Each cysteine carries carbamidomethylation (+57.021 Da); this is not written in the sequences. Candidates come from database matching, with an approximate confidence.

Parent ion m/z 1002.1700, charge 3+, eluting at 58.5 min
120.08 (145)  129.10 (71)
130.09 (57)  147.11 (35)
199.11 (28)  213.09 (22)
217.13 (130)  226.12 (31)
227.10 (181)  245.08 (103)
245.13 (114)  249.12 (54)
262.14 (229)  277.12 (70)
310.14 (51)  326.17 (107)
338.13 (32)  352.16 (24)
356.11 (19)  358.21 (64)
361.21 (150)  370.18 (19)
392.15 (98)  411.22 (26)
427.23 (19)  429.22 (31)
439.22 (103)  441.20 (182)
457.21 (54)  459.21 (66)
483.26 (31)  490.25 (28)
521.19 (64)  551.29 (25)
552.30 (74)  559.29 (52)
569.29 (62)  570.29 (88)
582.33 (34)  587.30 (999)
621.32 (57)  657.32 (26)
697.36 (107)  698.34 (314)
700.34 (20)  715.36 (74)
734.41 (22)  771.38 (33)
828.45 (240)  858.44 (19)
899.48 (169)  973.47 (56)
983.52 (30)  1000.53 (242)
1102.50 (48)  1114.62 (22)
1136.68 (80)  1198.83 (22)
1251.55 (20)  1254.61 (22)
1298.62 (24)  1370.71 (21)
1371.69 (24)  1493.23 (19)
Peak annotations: 147.11 (y1 +K), 262.14 (y2 +D), 361.21 (y3 +V), 490.25 (y4 +E), 587.30 (y5 +P), 715.36 (y6 +Q), 828.45 (y7 +L), 899.48 (y8 +A), 1000.53 (y9 +T), 1370.71 (b13), 129.10 (y1-H2O), 130.09 (y1-NH3), 569.29 (y5-H2O), 697.36 (y6-H2O), 698.34 (y6-NH3), 213.09 (b2-H2O), 310.14 (b3-H2O), 457.21 (b4-H2O), 570.29 (b5-H2O), 657.32 (b6-H2O), 1254.61 (b12-NH3), 199.11 (TP internal), 217.13 (PF-CO internal), 226.12 (QP internal), 227.10 (PE internal), 245.08 (ED internal), 245.13 (PF internal), 249.12 (FE-CO internal), 277.12 (FE internal), 326.17 (PEV internal), 358.21 (PFL internal), 370.18 (NPGT internal), 392.15 (FED internal), 441.20 (PEVD internal), 459.21 (DEIT internal), 483.26 (PGTNL internal), 521.19 (FEDE internal), 559.29 (PFLSN internal), 582.33 (PGTNLV internal), 120.08 (imm F)
Peptide call: ETPFLSNPGTNLVFEDEITALQPEVDK picked at isotope +1 (prob. 90%)
Calculated monoisotopic mass: 3002.4761 Da
Source protein: 5'-nucleotidase (NT5E, P21589)
Taxon: Homo sapiens
Neutral mass: 3003.488 Da (M+1 peak)

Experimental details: Organism: Homo sapiens. The protease used was trypsin. MS/MS fragmentation: HCD.